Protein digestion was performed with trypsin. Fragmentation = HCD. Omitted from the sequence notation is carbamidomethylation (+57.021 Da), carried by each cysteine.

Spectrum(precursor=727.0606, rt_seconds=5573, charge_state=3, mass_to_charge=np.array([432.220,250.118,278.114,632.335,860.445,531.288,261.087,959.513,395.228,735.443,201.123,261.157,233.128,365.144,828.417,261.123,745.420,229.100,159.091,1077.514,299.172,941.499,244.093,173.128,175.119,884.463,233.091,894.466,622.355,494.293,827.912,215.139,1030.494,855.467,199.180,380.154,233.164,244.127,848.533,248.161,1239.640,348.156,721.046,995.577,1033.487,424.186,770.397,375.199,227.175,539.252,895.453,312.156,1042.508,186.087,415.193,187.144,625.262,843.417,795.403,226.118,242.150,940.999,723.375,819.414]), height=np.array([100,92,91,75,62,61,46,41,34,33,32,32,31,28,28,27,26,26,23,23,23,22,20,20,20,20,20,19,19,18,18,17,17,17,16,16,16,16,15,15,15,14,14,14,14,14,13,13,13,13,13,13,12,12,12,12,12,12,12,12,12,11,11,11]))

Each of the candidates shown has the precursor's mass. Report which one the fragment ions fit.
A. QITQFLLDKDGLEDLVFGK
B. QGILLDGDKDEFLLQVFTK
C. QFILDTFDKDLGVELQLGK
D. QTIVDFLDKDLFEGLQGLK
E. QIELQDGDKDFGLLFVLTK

Choose B, QGILLDGDKDEFLLQVFTK. Tally of matched b and y ions: 2 for A, 14 for B, 0 for C, 0 for D and 3 for E.

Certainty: very high, 99%
Interpreted peaks:
- b(2), 186.087
- y(2), 248.161
- b(3), 299.172
- y(3), 395.228
- y(4), 494.293
- y(5), 622.355
- precursor-H2O^3, 721.046
- y(6), 735.443
- y(13)^2, 770.397
- b(8)-NH3, 795.403
- y(14)-NH3^2, 819.414
- y(14)^2, 827.912
- y(14)^2 iso1, 828.417
- y(7), 848.533
- y(15)^2, 884.463
- y(16)^2, 940.999
- y(16)^2 iso1, 941.499
- y(8), 995.577
- y(10), 1239.640